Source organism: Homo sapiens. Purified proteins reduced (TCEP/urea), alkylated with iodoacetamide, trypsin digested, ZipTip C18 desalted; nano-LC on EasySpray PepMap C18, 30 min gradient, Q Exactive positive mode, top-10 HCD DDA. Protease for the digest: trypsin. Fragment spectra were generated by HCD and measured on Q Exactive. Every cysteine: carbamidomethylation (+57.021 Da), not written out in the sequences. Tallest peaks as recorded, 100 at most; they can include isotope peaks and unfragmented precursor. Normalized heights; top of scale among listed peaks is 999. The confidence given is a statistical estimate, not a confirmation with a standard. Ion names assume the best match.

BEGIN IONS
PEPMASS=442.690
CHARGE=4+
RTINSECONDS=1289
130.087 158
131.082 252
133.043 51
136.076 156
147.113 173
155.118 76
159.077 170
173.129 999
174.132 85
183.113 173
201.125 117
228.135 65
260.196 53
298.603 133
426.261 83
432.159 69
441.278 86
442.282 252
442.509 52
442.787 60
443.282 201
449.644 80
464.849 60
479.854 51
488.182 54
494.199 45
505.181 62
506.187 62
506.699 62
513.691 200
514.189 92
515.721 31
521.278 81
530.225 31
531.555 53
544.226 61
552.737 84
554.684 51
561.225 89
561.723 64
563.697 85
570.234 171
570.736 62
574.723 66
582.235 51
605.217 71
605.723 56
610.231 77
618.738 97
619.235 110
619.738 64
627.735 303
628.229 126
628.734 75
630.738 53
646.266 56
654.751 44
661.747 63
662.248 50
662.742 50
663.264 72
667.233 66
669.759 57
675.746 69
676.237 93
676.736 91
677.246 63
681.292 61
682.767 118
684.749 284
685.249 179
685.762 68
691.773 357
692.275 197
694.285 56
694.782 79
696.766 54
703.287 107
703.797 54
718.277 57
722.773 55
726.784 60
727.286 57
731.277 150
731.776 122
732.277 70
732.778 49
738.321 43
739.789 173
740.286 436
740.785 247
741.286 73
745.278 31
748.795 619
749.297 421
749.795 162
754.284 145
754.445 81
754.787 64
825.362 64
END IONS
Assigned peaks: 147.113 = y1, 260.196 = y2, 521.278 = y4, 738.321 = y6, 825.362 = y7, 627.735 = y10++, 663.264 = y11++, 691.773 = y12++, 748.795 = y13++, 159.077 = b2, 667.233 = b7, 130.087 = y1-NH3, 618.738 = y10-H2O++, 619.235 = y10-NH3++, 654.751 = y11-NH3++, 682.767 = y12-H2O++, 739.789 = y13-H2O++, 740.286 = y13-NH3++, 131.082 = a2, 133.043 = imm. C(cam), 136.076 = imm. Y, 619.738 = y10-NH3++ 13C, 692.275 = y12++ 13C, 740.785 = y13-NH3++ 13C, 741.286 = y13-NH3++ 13C2, 749.297 = y13++ 13C, 749.795 = y13++ 13C2
Possible peptides:
- ASLNGADIYSGCCTLK with a calcium ion in place of two protons (+37.947 Da) (unlocalised), probable